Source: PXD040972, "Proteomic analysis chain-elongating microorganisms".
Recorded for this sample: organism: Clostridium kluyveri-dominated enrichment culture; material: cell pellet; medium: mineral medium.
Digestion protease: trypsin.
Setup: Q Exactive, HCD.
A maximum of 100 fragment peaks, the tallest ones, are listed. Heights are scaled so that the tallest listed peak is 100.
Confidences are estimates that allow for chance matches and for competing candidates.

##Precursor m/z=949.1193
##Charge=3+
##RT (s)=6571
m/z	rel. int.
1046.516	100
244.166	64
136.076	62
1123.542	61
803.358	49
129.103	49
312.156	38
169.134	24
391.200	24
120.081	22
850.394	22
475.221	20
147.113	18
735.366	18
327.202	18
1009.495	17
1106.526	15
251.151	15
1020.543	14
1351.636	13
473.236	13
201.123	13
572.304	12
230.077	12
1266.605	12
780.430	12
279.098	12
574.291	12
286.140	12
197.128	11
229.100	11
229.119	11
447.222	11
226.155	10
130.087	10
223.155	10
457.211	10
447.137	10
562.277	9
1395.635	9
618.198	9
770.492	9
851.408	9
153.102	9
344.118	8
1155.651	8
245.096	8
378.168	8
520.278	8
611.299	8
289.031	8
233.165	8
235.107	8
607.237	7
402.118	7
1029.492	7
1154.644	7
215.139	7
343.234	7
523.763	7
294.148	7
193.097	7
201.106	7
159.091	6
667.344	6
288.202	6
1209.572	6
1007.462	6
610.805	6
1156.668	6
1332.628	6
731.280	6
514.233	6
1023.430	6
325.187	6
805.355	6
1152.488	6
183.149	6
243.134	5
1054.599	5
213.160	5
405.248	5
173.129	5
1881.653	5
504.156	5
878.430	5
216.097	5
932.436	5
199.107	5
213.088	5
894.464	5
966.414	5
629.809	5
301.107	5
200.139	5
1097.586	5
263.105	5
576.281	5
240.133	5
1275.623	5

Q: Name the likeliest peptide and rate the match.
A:
* KLYDFINDNPMVEGYPVDYVNDPK, 99%

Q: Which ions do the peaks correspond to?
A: 120.081 [imm(F)], 129.103 [y1-H2O], 130.087 [y1-NH3], 136.076 [imm(Y)], 147.113 [y1], 169.134 [internal PV-CO], 197.128 [internal PV], 201.106 [internal PM-CO], 201.123 [internal VE-CO], 213.088 [internal DP], 226.155 [y2-H2O], 229.100 [internal PM], 229.119 [internal VE], 230.077 [internal ND], 235.107 [internal DF-CO], 244.166 [y2], 263.105 [internal DF], 279.098 [internal YD], 286.140 [internal VEG], 312.156 [internal PVD], 344.118 [internal NDN], 378.168 [internal VDY], 405.248 [b3], 457.211 [internal PMVE], 473.236 [y4], 475.221 [internal YPVD], 514.233 [internal PMVEG], 520.278 [b4], 523.763 [y9^2], 562.277 [b9^2], 572.304 [y5], 574.291 [internal PVDYV], 610.805 [b10^2], 667.344 [b5], 735.366 [y6], 780.430 [b6], 850.394 [y7], 894.464 [b7], 932.436 [y8-NH3], 1009.495 [b8], 1029.492 [y9-NH3], 1046.516 [y9], 1106.526 [b9-NH3], 1123.542 [b9], 1209.572 [y10], 1266.605 [y11], 1351.636 [b11], 1395.635 [y12]